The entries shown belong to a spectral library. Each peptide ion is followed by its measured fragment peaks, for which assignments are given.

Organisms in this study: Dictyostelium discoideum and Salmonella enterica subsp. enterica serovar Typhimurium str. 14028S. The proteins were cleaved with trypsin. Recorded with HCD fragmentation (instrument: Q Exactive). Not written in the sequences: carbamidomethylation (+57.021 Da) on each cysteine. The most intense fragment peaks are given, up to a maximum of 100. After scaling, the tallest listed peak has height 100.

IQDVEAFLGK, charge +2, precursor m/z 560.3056
mz[102.055]=34 "imm(E)"
mz[102.494]=6
mz[110.071]=6
mz[111.044]=25
mz[120.081]=33 "imm(F)"
mz[129.102]=33 "y1-H2O"
mz[130.086]=23 "y1-NH3"
mz[131.071]=20
mz[131.118]=65
mz[131.660]=5
mz[133.086]=51
mz[136.075]=36
mz[143.117]=28
mz[147.112]=25 "y1"
mz[152.589]=6
mz[159.091]=7
mz[175.119]=6
mz[178.052]=6
mz[183.113]=11
mz[186.123]=6 "y2-H2O"
mz[187.107]=7 "y2-NH3"
mz[195.123]=8
mz[201.122]=10
mz[204.134]=51 "y2"
mz[208.095]=7
mz[208.457]=6
mz[211.105]=6
mz[225.122]=27 "b2-NH3"
mz[228.132]=7
mz[228.717]=5
mz[242.149]=46 "b2"
mz[261.157]=6 "int. FL"
mz[272.159]=6
mz[312.154]=7
mz[317.216]=45 "y3"
mz[357.176]=11 "b3"
mz[415.180]=39 "int. DVEA"
mz[463.512]=5
mz[464.290]=10 "y4"
mz[494.758]=42 "y9-H2O(2+)"
mz[514.392]=6
mz[526.213]=9
mz[535.320]=30 "y5"
mz[543.297]=25
mz[562.242]=19
mz[644.309]=7
mz[658.398]=6
mz[664.362]=29 "y6"
mz[673.294]=7
mz[763.431]=22 "y7"
mz[878.454]=100 "y8"
mz[930.519]=6
mz[978.529]=6
mz[989.483]=23 "y9-NH3"
mz[1006.500]=24 "y9"
Reliability: confident, 99%

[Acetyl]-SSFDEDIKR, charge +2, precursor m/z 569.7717
mz[101.071]=6
mz[102.055]=7 "a1"
mz[110.071]=8
mz[115.087]=4
mz[120.081]=100 "imm(F)"
mz[129.102]=26
mz[130.050]=7 "b1"
mz[130.086]=12
mz[131.118]=11
mz[133.043]=6
mz[136.076]=22
mz[143.081]=4
mz[143.118]=11
mz[147.113]=21
mz[157.060]=12
mz[157.133]=12
mz[158.092]=5 "y1-NH3"
mz[159.076]=4
mz[173.128]=39
mz[175.071]=15
mz[175.119]=32 "y1"
mz[181.060]=5
mz[185.056]=4
mz[185.129]=9
mz[186.087]=8
mz[187.071]=5
mz[187.144]=11
mz[191.118]=5
mz[197.128]=4
mz[199.071]=23 "b2-H2O"
mz[199.181]=4
mz[201.123]=18
mz[202.083]=4
mz[203.066]=24
mz[204.134]=4
mz[207.112]=38
mz[215.139]=7
mz[216.134]=6
mz[217.081]=5 "b2"
mz[234.145]=14
mz[235.108]=13
mz[244.165]=7
mz[246.126]=4
mz[257.123]=7
mz[263.102]=7
mz[270.144]=5
mz[272.086]=4
mz[274.121]=4
mz[283.139]=4
mz[294.180]=10
mz[300.133]=5
mz[303.213]=10 "y2"
mz[316.149]=23
mz[321.681]=5 "y5-H2O(2+)"
mz[345.177]=4
mz[350.134]=10 "int. SFD"
mz[363.187]=6
mz[381.212]=10
mz[388.202]=10 "y6(2+)"
mz[389.146]=7
mz[416.297]=19 "y3"
mz[461.735]=22 "y7(2+)"
mz[478.227]=5
mz[495.255]=12
mz[496.253]=7 "y8-H2O(2+)"
mz[505.252]=21 "y8(2+)"
mz[511.230]=6
mz[512.724]=6
mz[522.244]=7
mz[531.324]=20 "y4"
mz[549.179]=4
mz[551.760]=8
mz[560.766]=5 "precursor-H2O(2+)"
mz[566.293]=18
mz[582.272]=7
mz[587.302]=11
mz[637.328]=18
mz[642.353]=6 "y5-H2O"
mz[660.368]=35 "y5"
mz[661.362]=6
mz[686.365]=7
mz[704.376]=5
mz[710.324]=4
mz[734.342]=4
mz[751.373]=36
mz[757.387]=9 "y6-H2O"
mz[758.366]=6 "y6-NH3"
mz[762.348]=4
mz[775.393]=69 "y6"
mz[805.382]=8
mz[822.409]=51
mz[847.396]=6
mz[864.416]=10
mz[922.460]=22 "y7"
mz[935.483]=6
mz[936.457]=4
mz[937.452]=19
mz[1009.498]=11 "y8"
mz[1010.480]=5
mz[1024.442]=8
Reliability: confident, 99%